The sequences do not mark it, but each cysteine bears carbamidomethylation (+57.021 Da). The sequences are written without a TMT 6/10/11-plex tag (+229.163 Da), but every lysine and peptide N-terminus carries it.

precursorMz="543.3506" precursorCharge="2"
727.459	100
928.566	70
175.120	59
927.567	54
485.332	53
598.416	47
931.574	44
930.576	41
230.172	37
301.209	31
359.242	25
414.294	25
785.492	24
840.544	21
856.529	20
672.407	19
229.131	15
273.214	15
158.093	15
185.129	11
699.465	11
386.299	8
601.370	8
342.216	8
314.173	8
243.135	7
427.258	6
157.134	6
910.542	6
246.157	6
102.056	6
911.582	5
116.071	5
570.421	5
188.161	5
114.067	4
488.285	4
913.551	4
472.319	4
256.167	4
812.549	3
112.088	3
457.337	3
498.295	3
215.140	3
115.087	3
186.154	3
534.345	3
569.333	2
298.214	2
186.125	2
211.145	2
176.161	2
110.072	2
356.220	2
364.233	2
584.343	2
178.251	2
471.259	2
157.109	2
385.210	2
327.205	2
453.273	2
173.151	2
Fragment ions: 175.120: y1 | 246.157: y2 | 359.242: y3 | 488.285: y4 | 601.370: y5 | 672.407: y6 | 785.492: y7 | 301.209: b1 | 414.294: b2 | 485.332: b3 | 598.416: b4 | 727.459: b5 | 840.544: b6 | 911.582: b7 | 157.109: y1-H2O | 158.093: y1-NH3 | 229.131: y2-NH3 | 342.216: y3-NH3 | 471.259: y4-NH3 | 584.343: y5-NH3 | 273.214: a1 | 386.299: a2 | 457.337: a3 | 570.421: a4 | 699.465: a5 | 812.549: a6 | 534.345: precursor-H2O(2+) | 157.134: int IA-CO | 185.129: int IA | 215.140: int LE-CO | 243.135: int LE | 298.214: int IAL | 314.173: int ALE | 356.220: int LEL | 427.258: int IALE | 102.056: imm. E | 112.088: imm. R-NH3 | 230.172: tag ion
ID: AIALELAR
Confidence: 99%
Precursor mass error: +5.4 ppm
Intensity explained: 68%
Cleavages seen: 7 of 7
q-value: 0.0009
Order taken from the database: none

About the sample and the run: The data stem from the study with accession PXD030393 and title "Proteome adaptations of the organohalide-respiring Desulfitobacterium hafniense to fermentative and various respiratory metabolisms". The biological source of the sample is Desulfitobacterium hafniense DCB-2. Recorded for this sample: strain: DCB-2; material: cells; extract: OFF-Gel peptide fraction; fraction: 05. Protein cleavage by trypsin. Recorded with HCD fragmentation (instrument: Orbitrap Fusion Lumos).